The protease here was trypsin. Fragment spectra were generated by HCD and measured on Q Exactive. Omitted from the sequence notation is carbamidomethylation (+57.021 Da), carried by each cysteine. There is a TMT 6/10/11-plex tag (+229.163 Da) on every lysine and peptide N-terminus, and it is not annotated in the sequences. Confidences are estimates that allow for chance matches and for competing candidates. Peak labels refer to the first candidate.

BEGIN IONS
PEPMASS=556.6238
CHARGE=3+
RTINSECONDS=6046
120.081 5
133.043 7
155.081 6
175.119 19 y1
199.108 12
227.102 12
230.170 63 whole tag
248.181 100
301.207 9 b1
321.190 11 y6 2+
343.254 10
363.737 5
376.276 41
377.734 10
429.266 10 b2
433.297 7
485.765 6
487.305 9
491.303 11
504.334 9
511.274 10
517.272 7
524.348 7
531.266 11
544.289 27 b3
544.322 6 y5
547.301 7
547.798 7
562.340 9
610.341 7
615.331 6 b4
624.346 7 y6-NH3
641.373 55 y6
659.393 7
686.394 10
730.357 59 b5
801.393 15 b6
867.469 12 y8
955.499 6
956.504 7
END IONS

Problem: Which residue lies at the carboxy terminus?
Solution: Arginine, symbol R.

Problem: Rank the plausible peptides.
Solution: AQDADAPEPGLQAR
Reliability: very strong

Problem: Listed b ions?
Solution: b1, b2, b3, b4, b5 and b6.

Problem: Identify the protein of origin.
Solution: Rho guanine nucleotide exchange factor 15 (ARHGEF15, O94989), residues 165 to 178.

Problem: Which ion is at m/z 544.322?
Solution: The annotation at m/z 544.322 is y5, which stands for the last 5 residues (GLQAR), charge 1+.